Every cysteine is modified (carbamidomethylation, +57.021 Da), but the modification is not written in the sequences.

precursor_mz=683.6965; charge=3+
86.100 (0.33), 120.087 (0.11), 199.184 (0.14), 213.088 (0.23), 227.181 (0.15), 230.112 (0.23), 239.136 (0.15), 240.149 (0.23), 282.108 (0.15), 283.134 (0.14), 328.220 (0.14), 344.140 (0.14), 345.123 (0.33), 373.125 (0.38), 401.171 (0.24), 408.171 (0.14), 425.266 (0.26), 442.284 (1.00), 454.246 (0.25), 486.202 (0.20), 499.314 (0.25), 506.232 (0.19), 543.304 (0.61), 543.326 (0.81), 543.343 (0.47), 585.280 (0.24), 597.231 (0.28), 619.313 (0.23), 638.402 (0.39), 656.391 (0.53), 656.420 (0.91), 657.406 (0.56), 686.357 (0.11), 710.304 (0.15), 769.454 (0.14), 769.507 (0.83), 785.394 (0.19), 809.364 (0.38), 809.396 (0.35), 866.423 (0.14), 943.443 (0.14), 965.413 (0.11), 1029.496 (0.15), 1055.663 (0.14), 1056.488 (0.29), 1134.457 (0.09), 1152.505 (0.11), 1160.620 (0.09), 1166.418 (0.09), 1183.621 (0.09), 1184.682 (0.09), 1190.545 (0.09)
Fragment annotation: immonium L/I at 86.100, internal PDC at 373.125, internal VGED at 401.171, y4 at 442.284, y5 at 543.326, internal PDCIV at 585.280, b5 at 597.231, y6-H2O at 638.402, y6 at 656.420, y7 at 769.507, b7 at 809.396, b8 at 866.423
Hits:
#1 (-17.03)-QLPDCIVGEDGLILTPLGR, high, 90%
Modifications: cyclisation to pyroglutamate on the N-terminus
Chemical formula: C90H149N23O29S
Theoretical neutral mass: 2048.0612 Da
Error: +3.1 ppm
Intensity explained: 41%
Backbone bonds with an ion: 7 of 18
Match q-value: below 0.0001
Precursor neutral mass: 2048.068 Da

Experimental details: Source organism: Homo sapiens. Sample conditions: strain: 585A1 induced pluripotent stem cell line; material: cells. Proteolytic enzyme: trypsin. Acquired on TripleTOF 5600.